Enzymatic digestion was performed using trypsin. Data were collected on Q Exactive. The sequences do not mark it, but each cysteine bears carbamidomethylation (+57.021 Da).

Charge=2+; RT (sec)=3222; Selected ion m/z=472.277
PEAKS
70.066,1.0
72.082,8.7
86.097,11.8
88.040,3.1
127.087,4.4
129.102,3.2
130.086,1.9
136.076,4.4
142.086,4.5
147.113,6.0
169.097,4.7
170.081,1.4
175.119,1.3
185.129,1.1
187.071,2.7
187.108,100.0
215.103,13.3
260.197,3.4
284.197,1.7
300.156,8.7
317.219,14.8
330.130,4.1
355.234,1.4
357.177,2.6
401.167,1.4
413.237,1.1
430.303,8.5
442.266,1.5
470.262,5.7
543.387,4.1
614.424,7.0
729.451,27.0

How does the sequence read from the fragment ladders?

The precursor ion at m/z 472.277 carries charge 2+, so its neutral mass is 942.539 Da.

y series, reading in from the C-terminus, initial value water plus a proton (19.018):
y1 147.113: +128.095 = K
y2 260.197: +113.084 = L/I
y3 317.219: +57.022 = G
y4 430.303: +113.084 = L/I
y5 543.387: +113.084 = L/I
y6 614.424: +71.037 = A
y7 729.451: +115.027 = D
Last y ion to MH+: 214.10 = a gap that may be D + V (this step gives no order)

Starting from a proton (1.007), the b series reads from the N-terminus:
b2 215.103: +214.096 = a gap that may be D + V (this step gives no order)
b3 330.130: +115.027 = D
b4 401.167: +71.037 = A

What the steps support is [214.096 Da]DALLGLK; they leave the rest open. I and L are not distinguished.

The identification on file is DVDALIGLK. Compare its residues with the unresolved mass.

DV weighs 214.095, for the gap of 214.096.
Total: 942.539 Da calculated, 942.539 Da from the precursor.

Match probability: 0.99
Ions assigned: Imm-V (72.082), Imm-L/I (86.097), a1 (88.040), y1-18 (129.102), y1-17 (130.086), y1 (147.113), int(AL) (185.129), int(DA) (187.071), a2 (187.108), b2 (215.103), y2 (260.197), int(LIG) (284.197), int(DAL) (300.156), y3 (317.219), b3 (330.130), int(ALIG) (355.234), b4 (401.167), int(DALI) (413.237), y4 (430.303), y5 (543.387), y6 (614.424), y7 (729.451)